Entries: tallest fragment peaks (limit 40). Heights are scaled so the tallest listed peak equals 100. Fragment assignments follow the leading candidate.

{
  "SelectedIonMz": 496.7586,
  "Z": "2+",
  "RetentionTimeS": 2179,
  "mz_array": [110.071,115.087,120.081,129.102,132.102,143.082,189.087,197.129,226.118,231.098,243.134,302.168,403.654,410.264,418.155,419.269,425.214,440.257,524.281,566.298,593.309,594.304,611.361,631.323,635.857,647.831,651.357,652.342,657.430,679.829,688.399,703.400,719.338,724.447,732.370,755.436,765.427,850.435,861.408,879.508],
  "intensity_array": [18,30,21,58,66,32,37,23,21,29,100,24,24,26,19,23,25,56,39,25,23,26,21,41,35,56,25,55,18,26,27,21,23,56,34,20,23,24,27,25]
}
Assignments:
243.134 → y2-H2O+
132.102 → y1+
631.323 → b6+
732.370 → b7+
143.082 → b2+
115.087 → a2+
861.408 → b8+
850.435 → y7+
226.118 → b3-CH4SO+
703.400 → y6+
Interpretation: AAM(+15.99)KNVTEL 0.99
Mods: oxidation on M3 | Elemental formula: C41H73N11O15S | Calculated monoisotopic mass: 991.5008 Da | Precursor mass error: +1.8 ppm | Backbone bonds with an ion: 5 of 8 | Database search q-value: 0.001 | Residues whose order the peaks leave open: K4-V6
Likely interfering peptide: IQRTPKIQVYSR [z=3] - y3+ 425.214, y4+ 524.281, y5+ 652.342, b6+ 724.447, y6+ 765.427

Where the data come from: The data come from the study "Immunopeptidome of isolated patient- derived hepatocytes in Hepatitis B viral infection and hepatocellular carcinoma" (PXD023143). In terms of species, the sample is from Homo sapiens. Sample conditions: extract: HLA-I bound peptides (immunoprecipitation). Which protease was used? None; the peptides were measured undigested. Note that the data were acquired on Orbitrap Fusion Lumos with HCD fragmentation.